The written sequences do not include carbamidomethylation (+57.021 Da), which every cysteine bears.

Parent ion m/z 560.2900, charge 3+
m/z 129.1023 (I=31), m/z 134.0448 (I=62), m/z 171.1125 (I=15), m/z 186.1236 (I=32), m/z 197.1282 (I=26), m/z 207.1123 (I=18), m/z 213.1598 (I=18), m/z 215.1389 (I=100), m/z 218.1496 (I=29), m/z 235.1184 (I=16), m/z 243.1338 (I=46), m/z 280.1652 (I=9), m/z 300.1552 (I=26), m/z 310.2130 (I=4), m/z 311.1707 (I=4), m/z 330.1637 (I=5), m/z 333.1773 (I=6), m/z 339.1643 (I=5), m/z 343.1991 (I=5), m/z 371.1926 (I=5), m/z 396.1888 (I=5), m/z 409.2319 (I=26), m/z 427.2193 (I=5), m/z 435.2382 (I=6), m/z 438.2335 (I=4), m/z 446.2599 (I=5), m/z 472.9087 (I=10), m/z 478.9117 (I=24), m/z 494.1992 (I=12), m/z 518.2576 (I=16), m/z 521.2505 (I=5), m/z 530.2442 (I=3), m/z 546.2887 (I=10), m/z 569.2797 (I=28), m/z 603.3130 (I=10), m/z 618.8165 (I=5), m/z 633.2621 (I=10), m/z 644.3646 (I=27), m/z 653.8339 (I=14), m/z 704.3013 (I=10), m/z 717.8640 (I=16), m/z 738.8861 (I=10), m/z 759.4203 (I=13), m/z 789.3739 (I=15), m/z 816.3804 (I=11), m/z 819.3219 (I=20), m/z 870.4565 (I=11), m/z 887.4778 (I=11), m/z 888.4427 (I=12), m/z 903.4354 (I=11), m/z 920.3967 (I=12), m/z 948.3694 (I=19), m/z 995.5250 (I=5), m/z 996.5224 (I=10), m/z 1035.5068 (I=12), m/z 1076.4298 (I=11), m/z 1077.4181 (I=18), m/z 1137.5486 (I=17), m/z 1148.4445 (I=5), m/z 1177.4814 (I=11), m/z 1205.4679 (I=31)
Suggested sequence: TTGITGLFVNEHPHR
Assignment confidence: 0.90
Formula: C74H115N23O22
Precursor mass error: -6.3 ppm
Cleavages seen: 8 of 14
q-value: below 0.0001
Protein match: Probable NADH dehydrogenase [ubiquinone] 1 alpha subcomplex subunit 5 (ndua-5, Q18359)
Position in protein: 42-56
Protein's organism: Caenorhabditis elegans
Precursor neutral mass: 1677.848 Da
Explained peaks: y3 409.2319, y4 546.2887, y6 789.3739, y7 888.4427, y8 1035.5068, y8²⁺ 518.2576, y10²⁺ 603.3130, y11²⁺ 653.8339, y13²⁺ 738.8861, b7 644.3646

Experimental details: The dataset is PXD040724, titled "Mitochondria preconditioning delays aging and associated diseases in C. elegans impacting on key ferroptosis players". Biological source: Caenorhabditis elegans. Sample details: material: whole worms; extract: tryptic digest of worm lysate. Protein digestion was performed with trypsin. Data were collected on Q Exactive.